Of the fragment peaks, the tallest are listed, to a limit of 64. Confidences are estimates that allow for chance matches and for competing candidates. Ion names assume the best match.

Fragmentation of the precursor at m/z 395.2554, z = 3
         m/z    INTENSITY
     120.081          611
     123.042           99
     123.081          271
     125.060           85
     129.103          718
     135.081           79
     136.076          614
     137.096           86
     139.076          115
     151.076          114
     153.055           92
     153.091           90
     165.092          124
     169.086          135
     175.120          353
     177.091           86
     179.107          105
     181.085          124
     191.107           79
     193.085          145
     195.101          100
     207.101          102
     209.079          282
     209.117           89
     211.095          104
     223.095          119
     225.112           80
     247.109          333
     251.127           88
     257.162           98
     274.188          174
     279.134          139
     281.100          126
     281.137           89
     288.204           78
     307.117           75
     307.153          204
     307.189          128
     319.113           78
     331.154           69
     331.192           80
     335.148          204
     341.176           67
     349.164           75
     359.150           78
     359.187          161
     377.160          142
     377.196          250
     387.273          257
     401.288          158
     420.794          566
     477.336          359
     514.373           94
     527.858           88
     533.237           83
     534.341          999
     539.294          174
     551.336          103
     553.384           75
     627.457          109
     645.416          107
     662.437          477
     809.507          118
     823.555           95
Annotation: y7++ at 420.794, y8++ at 477.336, y1 at 175.120, b5-H2O at 539.294, y3 at 401.288, y5 at 627.457, y7-NH3 at 823.555, y4 at 514.373, y9++ at 527.858, y2 at 288.204
Sequences that fit:
1) ETLGRLLILR	0.99
Mods: none | Monoisotopic mass: 1182.7448 Da | Mass error: -0.4 ppm | Taxon: Homo sapiens | Order not fixed by the main ion series: G4-R5

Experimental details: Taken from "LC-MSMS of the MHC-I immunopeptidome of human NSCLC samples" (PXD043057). This sample is of Homo sapiens origin. Sample conditions: material: lung tumor tissue; clinical group: non-small cell lung carcinoma; extract: MHC class I immunoprecipitation (W6/32), eluted peptides. The samples were not digested with a protease. Note that the instrument was orbitrap.